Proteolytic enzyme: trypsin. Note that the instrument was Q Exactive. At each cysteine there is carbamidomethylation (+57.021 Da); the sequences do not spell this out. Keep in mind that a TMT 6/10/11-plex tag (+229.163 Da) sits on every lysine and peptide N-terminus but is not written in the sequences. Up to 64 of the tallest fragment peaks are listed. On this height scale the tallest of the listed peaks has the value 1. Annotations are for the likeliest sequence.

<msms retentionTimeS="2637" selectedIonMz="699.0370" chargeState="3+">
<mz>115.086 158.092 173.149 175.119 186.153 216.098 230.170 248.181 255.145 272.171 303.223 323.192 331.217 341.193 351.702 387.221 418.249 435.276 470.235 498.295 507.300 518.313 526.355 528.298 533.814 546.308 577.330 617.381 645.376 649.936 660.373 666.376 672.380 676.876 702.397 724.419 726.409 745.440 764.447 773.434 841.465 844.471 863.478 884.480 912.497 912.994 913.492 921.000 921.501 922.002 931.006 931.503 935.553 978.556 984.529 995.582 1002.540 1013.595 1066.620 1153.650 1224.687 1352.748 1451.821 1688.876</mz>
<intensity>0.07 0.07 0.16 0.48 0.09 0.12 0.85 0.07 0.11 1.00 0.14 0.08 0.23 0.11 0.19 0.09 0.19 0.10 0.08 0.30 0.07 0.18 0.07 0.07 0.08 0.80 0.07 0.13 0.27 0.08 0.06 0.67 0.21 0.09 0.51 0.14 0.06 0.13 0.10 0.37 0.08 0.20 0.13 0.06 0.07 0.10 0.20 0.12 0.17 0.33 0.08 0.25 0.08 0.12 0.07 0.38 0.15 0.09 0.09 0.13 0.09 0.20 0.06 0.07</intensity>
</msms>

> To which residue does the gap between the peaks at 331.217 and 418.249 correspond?
Observed difference: 87.032. Matching residue: serine (S). Residue mass: 87.032.

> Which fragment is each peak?
y1 175.119
y2 272.171
b1 331.217
b2 418.249
b3 546.308
b4 645.376
b5 702.397
b6 773.434
b7 844.471
b8 931.503
b9 1002.540
b12²⁺ 764.447
y1-NH3 158.092
y2-NH3 255.145
y3-H3PO4 341.193
y4-H3PO4 470.235
y7-H3PO4 995.582
y7-H3PO4²⁺ 498.295
y8-H3PO4 1066.620
y8-H3PO4²⁺ 533.814
y9-H3PO4 1153.650
y9-H3PO4²⁺ 577.330
y10-H3PO4 1224.687
y12-H3PO4 1352.748
y12-H3PO4²⁺ 676.876
y13-H3PO4 1451.821
y13-H3PO4²⁺ 726.409
b3-H2O 528.298
b8-H2O 913.492
b9-H2O 984.529
b14-H3PO4²⁺ 863.478
a1 303.223
a3 518.313
a4 617.381
a6 745.440
parent-H3PO4³⁺ 666.376
int(SQ) 216.098
int(PAK) 526.355
cleaved tag 230.170

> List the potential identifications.
TSQVGAASAPAKES(+79.97)PR
Estimated confidence: 99%
Runners-up: none

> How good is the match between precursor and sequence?
m/z calculated: 699.0365. Resulting error: +0.7 ppm.

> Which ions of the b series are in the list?
b1, b2, b3, b4, b5, b6, b7, b8, b9 and b12.

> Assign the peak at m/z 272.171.
The identity of the m/z 272.171 peak is y2: the last 2 residues (PR), charge 1+.

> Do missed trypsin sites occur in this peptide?
1; cleavage was missed after K12.